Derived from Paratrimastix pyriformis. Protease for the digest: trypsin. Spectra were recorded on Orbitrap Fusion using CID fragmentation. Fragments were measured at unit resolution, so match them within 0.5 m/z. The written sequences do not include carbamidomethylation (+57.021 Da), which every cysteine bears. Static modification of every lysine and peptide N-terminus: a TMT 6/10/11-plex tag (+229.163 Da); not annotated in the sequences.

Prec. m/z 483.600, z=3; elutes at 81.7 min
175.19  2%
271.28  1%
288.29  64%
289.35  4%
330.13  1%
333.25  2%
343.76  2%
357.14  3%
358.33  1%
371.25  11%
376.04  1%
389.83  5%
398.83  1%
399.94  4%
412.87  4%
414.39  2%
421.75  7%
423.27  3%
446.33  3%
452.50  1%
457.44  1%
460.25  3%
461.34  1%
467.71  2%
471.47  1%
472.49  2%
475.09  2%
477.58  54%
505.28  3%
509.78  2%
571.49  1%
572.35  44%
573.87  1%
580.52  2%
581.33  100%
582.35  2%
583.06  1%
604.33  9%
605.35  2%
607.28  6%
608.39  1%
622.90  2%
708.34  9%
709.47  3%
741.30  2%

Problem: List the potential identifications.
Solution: QFVHTFGDLR 99%

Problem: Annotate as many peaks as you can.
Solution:
- 175.19: y1
- 288.29: y2
- 460.25: y4
- 607.28: y5
- 708.34: y6
- 423.27: y7++
- 505.28: b2
- 604.33: b3
- 371.25: b4++
- 421.75: b5++
- 581.33: b8++
- 572.35: b8-H2O++
- 477.58: p-H2O+++
- 605.35: b3 iso1
- 608.39: y5 iso1
- 709.47: y6 iso1

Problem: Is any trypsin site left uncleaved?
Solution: Zero missed sites.

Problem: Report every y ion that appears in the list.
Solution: y1, y2, y4, y5, y6 and y7.

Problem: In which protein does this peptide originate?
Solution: ELMO domain-containing protein (PAPYR_2157, A0ABQ8UQX8), residues 85 to 94.